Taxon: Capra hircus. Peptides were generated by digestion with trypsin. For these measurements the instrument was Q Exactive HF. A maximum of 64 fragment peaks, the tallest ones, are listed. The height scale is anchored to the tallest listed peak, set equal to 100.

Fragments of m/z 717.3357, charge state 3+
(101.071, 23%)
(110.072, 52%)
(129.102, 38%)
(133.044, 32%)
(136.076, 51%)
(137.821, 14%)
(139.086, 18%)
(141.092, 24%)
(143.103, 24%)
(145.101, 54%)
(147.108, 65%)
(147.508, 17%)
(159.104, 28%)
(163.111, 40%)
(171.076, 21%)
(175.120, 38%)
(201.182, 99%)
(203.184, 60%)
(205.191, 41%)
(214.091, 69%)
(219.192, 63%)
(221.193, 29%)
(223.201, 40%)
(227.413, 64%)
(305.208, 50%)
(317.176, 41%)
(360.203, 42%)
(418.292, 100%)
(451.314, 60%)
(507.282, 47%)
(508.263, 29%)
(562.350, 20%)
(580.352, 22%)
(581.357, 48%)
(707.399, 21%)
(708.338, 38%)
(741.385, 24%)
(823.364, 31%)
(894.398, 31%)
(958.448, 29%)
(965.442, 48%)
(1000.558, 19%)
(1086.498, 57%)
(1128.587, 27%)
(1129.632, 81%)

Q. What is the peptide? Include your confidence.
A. (+304.21)-IYC(+57.02)C(+57.02)GAGVAADAEMTTR [firm]

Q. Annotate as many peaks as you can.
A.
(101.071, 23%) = n/a
(110.072, 52%) = n/a
(129.102, 38%) = n/a
(133.044, 32%) = imm. C(cam)
(136.076, 51%) = imm. Y
(137.821, 14%) = n/a
(139.086, 18%) = n/a
(141.092, 24%) = n/a
(143.103, 24%) = n/a
(145.101, 54%) = n/a
(147.108, 65%) = n/a
(147.508, 17%) = n/a
(159.104, 28%) = n/a
(163.111, 40%) = n/a
(171.076, 21%) = n/a
(175.120, 38%) = y1
(201.182, 99%) = n/a
(203.184, 60%) = n/a
(205.191, 41%) = n/a
(214.091, 69%) = n/a
(219.192, 63%) = n/a
(221.193, 29%) = n/a
(223.201, 40%) = n/a
(227.413, 64%) = n/a
(305.208, 50%) = n/a
(317.176, 41%) = n/a
(360.203, 42%) = n/a
(418.292, 100%) = b1
(451.314, 60%) = n/a
(507.282, 47%) = n/a
(508.263, 29%) = y4
(562.350, 20%) = n/a
(580.352, 22%) = n/a
(581.357, 48%) = b2
(707.399, 21%) = n/a
(708.338, 38%) = y6
(741.385, 24%) = b3
(823.364, 31%) = y7
(894.398, 31%) = y8
(958.448, 29%) = b5
(965.442, 48%) = y9
(1000.558, 19%) = n/a
(1086.498, 57%) = b7
(1128.587, 27%) = n/a
(1129.632, 81%) = n/a

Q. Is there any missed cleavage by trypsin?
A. Zero.

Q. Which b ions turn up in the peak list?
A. b1, b2, b3, b5 and b7.